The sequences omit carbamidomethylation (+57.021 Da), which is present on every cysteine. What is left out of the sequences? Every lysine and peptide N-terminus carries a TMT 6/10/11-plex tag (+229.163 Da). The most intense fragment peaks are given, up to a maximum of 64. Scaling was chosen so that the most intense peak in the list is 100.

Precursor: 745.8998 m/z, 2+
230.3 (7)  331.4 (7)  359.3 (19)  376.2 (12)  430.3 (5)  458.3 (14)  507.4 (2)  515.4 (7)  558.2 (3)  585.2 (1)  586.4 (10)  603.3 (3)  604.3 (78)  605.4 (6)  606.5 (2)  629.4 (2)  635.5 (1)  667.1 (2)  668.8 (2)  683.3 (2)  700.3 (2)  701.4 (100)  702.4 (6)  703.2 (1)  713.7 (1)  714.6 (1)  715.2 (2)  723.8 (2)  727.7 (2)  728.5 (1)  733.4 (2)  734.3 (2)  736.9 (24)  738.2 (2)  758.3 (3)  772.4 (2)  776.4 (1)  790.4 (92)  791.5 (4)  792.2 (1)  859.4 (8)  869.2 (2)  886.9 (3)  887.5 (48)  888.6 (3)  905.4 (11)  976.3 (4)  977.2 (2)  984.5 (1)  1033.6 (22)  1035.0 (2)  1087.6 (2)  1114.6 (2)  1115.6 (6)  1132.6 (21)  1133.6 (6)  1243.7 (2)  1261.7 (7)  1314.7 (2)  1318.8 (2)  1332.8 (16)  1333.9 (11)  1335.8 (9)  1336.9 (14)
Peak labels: 376.2 = y(1); 507.4 = y(2); 604.3 = y(3); 733.4 = y(4); 790.4 = y(5); 905.4 = y(6); 1033.6 = y(8); 1132.6 = y(9); 359.3 = b(1); 458.3 = b(2); 515.4 = b(3); 586.4 = b(4); 701.4 = b(5); 758.3 = b(6); 887.5 = b(7); 984.5 = b(8); 772.4 = y(5)-H2O; 331.4 = a(1); 430.3 = a(2); 859.4 = a(7); 1087.6 = a(9); 736.9 = p-H2O(2+); 605.4 = y(3) isotope; 702.4 = b(5) isotope; 791.5 = y(5) isotope; 1133.6 = y(9) isotope
Top hit: EVGADGEPMK - 99%
Mods: only the fixed ones
Chemical formula: C58[13C]8H109N13[15N]2O21S
Calculated mass: 1489.7852 Da
Intensity explained: 80%
Protein match: Uncharacterized protein (PAPYR_5988, A0ABQ8UGC8)
Position in protein: 235-244
Organism: Paratrimastix pyriformis
Measured neutral mass: 1489.785 Da

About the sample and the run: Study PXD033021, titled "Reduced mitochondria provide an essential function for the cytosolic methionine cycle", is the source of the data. The sample originates from Paratrimastix pyriformis. Conditions of this sample: material: cells; tmt channels: differential centrifugation subcellular fractions (LOPIT). The protein sample was treated with trypsin for digestion. Setup: Orbitrap Fusion, CID. MS2 resolution: low (0.5 m/z tolerance).